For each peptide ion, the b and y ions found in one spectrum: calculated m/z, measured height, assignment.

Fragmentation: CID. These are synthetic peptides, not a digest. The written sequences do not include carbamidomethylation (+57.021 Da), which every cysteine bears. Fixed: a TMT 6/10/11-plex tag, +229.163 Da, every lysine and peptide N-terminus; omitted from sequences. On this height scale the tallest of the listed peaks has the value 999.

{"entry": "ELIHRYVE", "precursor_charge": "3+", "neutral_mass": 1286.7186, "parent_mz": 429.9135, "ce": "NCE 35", "m_z": [148.060, 247.129, 352.180, 359.213, 361.724, 408.722, 410.192, 439.774, 465.264, 472.297, 521.306, 566.293, 570.840, 585.381, 703.352], "i": [183, 61, 673, 204, 143, 183, 102, 428, 82, 836, 612, 510, 999, 632, 489], "ion": ["y1", "y2", "y5^2+", "b1", "b4^2+", "y6^2+", "y3", "b5^2+", "y7^2+", "b2", "b6^2+", "y4", "b7^2+", "b3", "y5"]}

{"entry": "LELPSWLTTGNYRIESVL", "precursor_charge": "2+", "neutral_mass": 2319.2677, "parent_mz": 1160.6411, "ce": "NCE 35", "m_z": [343.254, 447.245, 472.297, 560.329, 585.381, 682.434, 683.372, 716.430, 769.466, 819.928, 868.454, 879.493, 880.980, 924.996, 937.522, 955.545, 989.518, 993.536, 1002.044, 1045.560, 1050.558, 1068.629, 1095.094, 1151.605, 1169.677, 1252.653, 1270.724, 1327.746, 1365.737, 1441.789, 1551.817, 1604.852, 1638.849, 1735.901, 1760.953, 1848.985, 1978.028], "i": [40, 20, 629, 10, 509, 30, 30, 30, 140, 80, 100, 50, 150, 300, 100, 140, 170, 160, 320, 500, 120, 160, 999, 60, 60, 180, 60, 40, 180, 50, 90, 70, 50, 659, 10, 150, 70], "ion": ["b1", "y4", "b2", "y5", "b3", "b4", "y12^2+", "y6", "b5", "y14^2+", "y15^2+", "y7", "b13^2+", "y16^2+", "b14^2+", "b6", "y17^2+", "y8", "b15^2+", "b16^2+", "y9", "b7", "b17^2+", "y10", "b8", "y11", "b9", "b10", "y12", "b11", "y13", "b12", "y14", "y15", "b13", "y16", "y17"]}

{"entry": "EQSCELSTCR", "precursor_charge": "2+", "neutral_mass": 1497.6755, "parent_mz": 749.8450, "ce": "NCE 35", "m_z": [318.660, 335.150, 359.213, 436.197, 487.271, 506.713, 523.229, 574.303, 636.313, 734.334, 765.356, 863.377, 925.387, 976.461, 1012.419, 1063.493, 1140.477, 1164.540, 1324.571], "i": [110, 50, 310, 70, 240, 90, 180, 160, 739, 290, 100, 999, 180, 689, 380, 340, 450, 140, 160], "ion": ["y5^2+", "y2", "b1", "y3", "b2", "y8^2+", "y4", "b3", "y5", "b4", "y6", "b5", "y7", "b6", "y8", "b7", "y9", "b8", "b9"]}

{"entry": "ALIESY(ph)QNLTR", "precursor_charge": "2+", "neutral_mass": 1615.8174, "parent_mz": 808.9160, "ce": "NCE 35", "m_z": [276.167, 301.207, 389.251, 414.291, 503.294, 527.375, 631.352, 656.418, 658.816, 743.450, 874.382, 961.414, 986.480, 1090.456, 1114.538, 1203.541, 1228.581, 1316.625, 1341.665, 1442.713], "i": [90, 629, 90, 999, 110, 839, 110, 959, 20, 210, 140, 899, 100, 140, 190, 729, 210, 529, 230, 150], "ion": ["y2", "b1", "y3", "b2", "y4", "b3", "y5", "b4", "y10^2+", "b5", "y6", "y7", "b6", "y8", "b7", "y9", "b8", "y10", "b9", "b10"]}